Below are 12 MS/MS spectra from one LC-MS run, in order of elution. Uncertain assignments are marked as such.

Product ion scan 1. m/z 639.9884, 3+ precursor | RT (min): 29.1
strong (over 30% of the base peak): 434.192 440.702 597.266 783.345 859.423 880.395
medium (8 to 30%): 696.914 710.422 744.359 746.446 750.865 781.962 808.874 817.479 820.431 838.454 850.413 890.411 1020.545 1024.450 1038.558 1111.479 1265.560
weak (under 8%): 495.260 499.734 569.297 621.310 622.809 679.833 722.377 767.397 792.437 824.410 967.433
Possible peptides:
- TVAKPK[Formyl]GPSGSPWYGSDR - 55%
- TVAK[Formyl]PKGPSGSPWYGSDR - 35%
Too few site-determining ions to place the modification firmly.
What each peak is, taking the likeliest candidate:
- 597.266: y5
- 783.345: y6
- 880.395: y7
- 440.702: y7^2
- 967.433: y8
- 1024.450: y9
- 1111.479: y10
- 1265.560: y12
- 859.423: y16^2
- 710.422: b7
- 1038.558: b11
- 850.413: y16-18^2
- 1020.545: b11-18
- 495.260: int. PK[Formyl]GPS

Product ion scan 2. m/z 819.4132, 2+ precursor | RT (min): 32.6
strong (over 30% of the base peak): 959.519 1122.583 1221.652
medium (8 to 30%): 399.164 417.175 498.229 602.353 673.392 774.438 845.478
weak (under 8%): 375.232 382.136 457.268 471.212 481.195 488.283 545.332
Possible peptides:
- SNNTVYNATAGGIIS[Formyl]K - 85%
- anything else - 15%
Elemental formula: C69H112N20O26; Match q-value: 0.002
What each peak is:
- 545.332: y5
- 602.353: y6
- 673.392: y7
- 774.438: y8
- 845.478: y9
- 959.519: y10
- 1122.583: y11
- 1221.652: y12
- 417.175: b4
- 399.164: b4-18
- 498.229: b5-18

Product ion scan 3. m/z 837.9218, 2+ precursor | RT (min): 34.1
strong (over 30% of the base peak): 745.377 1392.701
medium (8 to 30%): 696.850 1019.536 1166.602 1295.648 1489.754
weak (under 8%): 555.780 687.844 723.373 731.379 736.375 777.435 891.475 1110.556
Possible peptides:
- NAPPEFQNTK[Formyl]LMTR - 70%
- NAPPEFQNT[Formyl]KLMTR - 10%
- NAPPEFQNTKLMT[Formyl]R - 10%
Too few site-determining ions to place the modification firmly.
Source protein: Oxygen-evolving enhancer protein 1-1, chloroplastic (PSBO1, P23321); Position in protein: 153-166
What each peak is, taking the likeliest candidate:
- 777.435: y6
- 891.475: y7
- 1019.536: y8
- 1166.602: y9
- 1295.648: y10
- 1392.701: y11
- 696.850: y11^2
- 1489.754: y12
- 745.377: y12^2
- 687.844: y11-18^2
- 736.375: y12-18^2

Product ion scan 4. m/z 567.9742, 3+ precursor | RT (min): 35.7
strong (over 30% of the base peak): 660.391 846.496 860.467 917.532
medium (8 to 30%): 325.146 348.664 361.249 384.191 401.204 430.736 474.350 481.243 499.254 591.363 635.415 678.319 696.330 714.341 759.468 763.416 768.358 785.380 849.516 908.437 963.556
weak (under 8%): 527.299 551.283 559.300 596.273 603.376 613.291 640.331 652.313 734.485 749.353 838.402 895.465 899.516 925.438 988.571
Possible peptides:
- ENVK[Formyl]NTAASVGEITLK - 70%
- [Formyl]-ENVKNTAASVGEITLK - 20%
- anything else - 10%
Too few site-determining ions to place the modification firmly.
What each peak is, taking the likeliest candidate:
- 361.249: y3
- 603.376: y5
- 660.391: y6
- 759.468: y7
- 846.496: y8
- 917.532: y9
- 988.571: y10
- 499.254: b4
- 613.291: b5
- 714.341: b6
- 785.380: b7
- 899.516: y9-18
- 325.146: b3-18
- 481.243: b4-18
- 596.273: b5-17
- 696.330: b6-18
- 348.664: b6-18^2
- 768.358: b7-17
- 384.191: b7-18^2
- 838.402: b8-18
- 925.438: b9-18
- 401.204: int. GEIT

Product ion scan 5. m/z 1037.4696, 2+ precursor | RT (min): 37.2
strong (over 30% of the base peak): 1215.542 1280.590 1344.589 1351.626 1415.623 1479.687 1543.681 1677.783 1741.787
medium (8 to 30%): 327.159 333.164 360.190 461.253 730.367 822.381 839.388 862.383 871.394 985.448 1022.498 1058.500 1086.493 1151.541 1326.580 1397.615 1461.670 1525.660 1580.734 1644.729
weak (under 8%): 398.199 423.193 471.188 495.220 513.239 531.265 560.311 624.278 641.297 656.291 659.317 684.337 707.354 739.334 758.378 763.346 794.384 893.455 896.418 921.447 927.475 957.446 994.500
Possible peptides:
- AFNPTQAEETYS[Formyl]M[Oxidation]VTANR - 85%
- anything else - 15%
Elemental formula: C87H132N24O33S; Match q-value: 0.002; Source protein: Photosystem II D2 protein (psbD, P56761); Position in protein: 235-252
What each peak is:
- 461.253: y4
- 560.311: y5
- 707.354: y6
- 822.381: y7
- 985.448: y8
- 1086.493: y9
- 1215.542: y10
- 1344.589: y11
- 1415.623: y12
- 1543.681: y13
- 1644.729: y14
- 1741.787: y15
- 871.394: y15^2
- 333.164: b3
- 531.265: b5
- 659.317: b6
- 730.367: b7
- 921.447: y8-64
- 1022.498: y9-64
- 1151.541: y10-64
- 1280.590: y11-64
- 1326.580: y11-18
- 1351.626: y12-64
- 1397.615: y12-18
- 1479.687: y13-64
- 1525.660: y13-18
- 763.346: y13-18^2
- 1580.734: y14-64
- 1677.783: y15-64
- 862.383: y15-18^2
- 656.291: int. PTQAEE

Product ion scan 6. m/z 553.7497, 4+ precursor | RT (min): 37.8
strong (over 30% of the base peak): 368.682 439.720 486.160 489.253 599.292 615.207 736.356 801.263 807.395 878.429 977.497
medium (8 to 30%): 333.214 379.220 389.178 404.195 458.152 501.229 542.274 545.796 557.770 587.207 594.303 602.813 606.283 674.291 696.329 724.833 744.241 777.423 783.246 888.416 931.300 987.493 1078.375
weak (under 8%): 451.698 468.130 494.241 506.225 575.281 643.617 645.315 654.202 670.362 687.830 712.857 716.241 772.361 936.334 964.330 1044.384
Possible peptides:
- FGQEEETYNIVAAHGYFGR with an aluminium ion in place of three protons (+23.958 Da); the site is not settled - 90%
Source protein: Photosystem II protein D1 (psbA, P83755); Position in protein: 239-257
What each peak is:
- 542.274: y4
- 599.292: y5
- 736.356: y6
- 368.682: y6^2
- 807.395: y7
- 404.195: y7^2
- 878.429: y8
- 439.720: y8^2
- 977.497: y9
- 489.253: y9^2
- 545.796: y10^2
- 602.813: y11^2
- 486.160: b4
- 615.207: b5
- 744.241: b6
- 594.303: y11-17^2
- 587.207: a5
- 468.130: int. GQE[Cation:Al]E

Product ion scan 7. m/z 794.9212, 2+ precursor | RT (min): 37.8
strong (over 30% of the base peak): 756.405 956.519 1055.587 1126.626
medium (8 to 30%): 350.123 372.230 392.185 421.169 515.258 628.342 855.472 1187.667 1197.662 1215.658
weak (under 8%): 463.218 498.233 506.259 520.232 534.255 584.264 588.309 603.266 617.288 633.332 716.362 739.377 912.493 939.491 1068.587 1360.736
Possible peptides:
- IDYAAVTVQLPGGER - 99%
Elemental formula: C70H113N19O23; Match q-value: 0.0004
What each peak is:
- 515.258: y5
- 628.342: y6
- 756.405: y7
- 855.472: y8
- 956.519: y9
- 1055.587: y10
- 1126.626: y11
- 1197.662: y12
- 1360.736: y13
- 392.185: b3
- 463.218: b4
- 534.255: b5
- 633.332: b6
- 498.233: y5-17
- 739.377: y7-17
- 939.491: y9-17
- 716.362: b7-18
- 506.259: a5

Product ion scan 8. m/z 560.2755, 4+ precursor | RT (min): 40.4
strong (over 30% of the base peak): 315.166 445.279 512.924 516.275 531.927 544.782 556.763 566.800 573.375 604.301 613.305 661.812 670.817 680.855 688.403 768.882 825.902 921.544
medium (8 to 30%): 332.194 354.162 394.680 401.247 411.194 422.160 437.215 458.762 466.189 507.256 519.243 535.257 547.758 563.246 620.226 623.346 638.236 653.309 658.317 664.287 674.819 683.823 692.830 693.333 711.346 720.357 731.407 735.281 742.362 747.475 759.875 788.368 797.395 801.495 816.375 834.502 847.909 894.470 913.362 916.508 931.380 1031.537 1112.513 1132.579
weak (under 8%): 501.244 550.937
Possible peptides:
- ELETAGGPVDLTDDLDKLQGK plus an aluminium ion in place of three protons (+23.958 Da), site not determined - 90%
What each peak is:
- 332.194: y3
- 445.279: y4
- 573.375: y5
- 688.403: y6
- 801.495: y7
- 401.247: y7^2
- 916.508: y8
- 458.762: y8^2
- 1031.537: y9
- 516.275: y9^2
- 1132.579: y10
- 566.800: y10^2
- 623.346: y11^2
- 692.830: y12^2
- 742.362: y13^2
- 847.909: y16^2
- 658.317: b7
- 315.166: y3-17
- 683.823: y12-18^2
- 354.162: b3-18
- 693.333: y12^2 isotope

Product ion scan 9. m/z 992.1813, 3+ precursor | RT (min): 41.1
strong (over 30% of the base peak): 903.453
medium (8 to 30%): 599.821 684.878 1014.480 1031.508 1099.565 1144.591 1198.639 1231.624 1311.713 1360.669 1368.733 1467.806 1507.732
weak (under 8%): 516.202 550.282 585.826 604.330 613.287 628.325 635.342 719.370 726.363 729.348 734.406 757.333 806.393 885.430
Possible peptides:
- ITK[Formyl]SKPETGEVIGVFESLQPSDTDLGAK - 20%
- ITKSK[Formyl]PETGEVIGVFESLQPSDTDLGAK - 15%
- anything else - 65%
Too few site-determining ions to place the modification firmly.
What each peak is, taking the likeliest candidate:
- 604.330: y6
- 719.370: y7
- 806.393: y8
- 903.453: y9
- 1031.508: y10
- 1144.591: y11
- 1231.624: y12
- 1360.669: y13
- 1507.732: y14
- 1099.565: b10
- 550.282: b10^2
- 1198.639: b11
- 599.821: b11^2
- 1311.713: b12
- 1368.733: b13
- 684.878: b13^2
- 1467.806: b14
- 734.406: b14^2
- 885.430: y9-18
- 1014.480: y10-17
- 613.287: int. PETGEV

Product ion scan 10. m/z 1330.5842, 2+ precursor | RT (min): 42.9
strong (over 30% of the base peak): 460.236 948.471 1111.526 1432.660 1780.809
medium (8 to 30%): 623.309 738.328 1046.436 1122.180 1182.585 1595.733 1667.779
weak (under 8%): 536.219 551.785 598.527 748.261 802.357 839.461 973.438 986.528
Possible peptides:
- M[Oxidation]GTMVDDINAYSYAYPLDYPSEK as its M+1 isotope - 55%
- MGTM[Oxidation]VDDINAYSYAYPLDYPSEK as its M+1 isotope - 35%
Too few site-determining ions to place the modification firmly.
What each peak is, taking the likeliest candidate:
- 460.236: y4
- 623.309: y5
- 738.328: y6
- 948.471: y8
- 1111.526: y9
- 1182.585: y10
- 1432.660: y12
- 1595.733: y13
- 1780.809: y15
- 536.219: b5
- 748.261: b7-18
- 1046.436: b10-18

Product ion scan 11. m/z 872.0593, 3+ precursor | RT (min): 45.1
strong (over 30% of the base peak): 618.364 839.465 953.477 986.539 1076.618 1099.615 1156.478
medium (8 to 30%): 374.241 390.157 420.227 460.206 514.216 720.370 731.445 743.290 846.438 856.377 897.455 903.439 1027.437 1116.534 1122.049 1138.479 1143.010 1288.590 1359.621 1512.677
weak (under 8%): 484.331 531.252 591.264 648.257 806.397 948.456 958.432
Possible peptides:
- SEIPEYLNGEVAGDYGYDPFGLGK + an aluminium ion in place of three protons (+23.958 Da) (site open) - 40%
- anything else - 60%
What each peak is:
- 374.241: y4
- 618.364: y6
- 953.477: y9
- 1116.534: y10
- 1288.590: y12
- 1359.621: y13
- 1143.010: y21^2
- 743.290: b6
- 856.377: b7
- 1027.437: b9
- 1156.478: b10
- 1138.479: b10-18

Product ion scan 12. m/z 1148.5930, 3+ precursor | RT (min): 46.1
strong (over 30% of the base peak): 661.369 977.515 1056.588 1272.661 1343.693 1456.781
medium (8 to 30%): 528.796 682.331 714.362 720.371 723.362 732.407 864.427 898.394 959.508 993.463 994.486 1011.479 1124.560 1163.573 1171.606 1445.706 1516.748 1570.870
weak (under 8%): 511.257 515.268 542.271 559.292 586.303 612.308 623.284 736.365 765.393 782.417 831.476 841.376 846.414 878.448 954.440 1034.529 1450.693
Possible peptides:
- QLAVM[Oxidation]SAFLGPDQAATEQLLATDPQVAPW[Trp->Kynurenin]VQK - 35%
- anything else - 65%
What each peak is:
- 661.369: y5
- 732.407: y6
- 831.476: y7
- 1056.588: y9
- 528.796: y9^2
- 1171.606: y10
- 586.303: y10^2
- 1272.661: y11
- 1343.693: y12
- 1456.781: y13
- 559.292: b5
- 864.427: b8
- 977.515: b9
- 1034.529: b10
- 1445.706: b14
- 1516.748: b15
- 720.371: y13-17^2
- 542.271: b5-17
- 846.414: b8-18
- 959.508: b9-18

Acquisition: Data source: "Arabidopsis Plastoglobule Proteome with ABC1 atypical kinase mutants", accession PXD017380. Species: Arabidopsis thaliana. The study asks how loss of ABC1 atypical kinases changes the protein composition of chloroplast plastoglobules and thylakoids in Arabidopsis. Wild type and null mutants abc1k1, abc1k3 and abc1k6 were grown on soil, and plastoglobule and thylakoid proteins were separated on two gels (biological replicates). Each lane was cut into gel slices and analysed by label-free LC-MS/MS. Sample details: strain: Col-0; time: 2.5 weeks growth; medium: soil, 16 hour photoperiod. Proteins were digested with trypsin. The mass spectrometer used for acquisition was Q Exactive.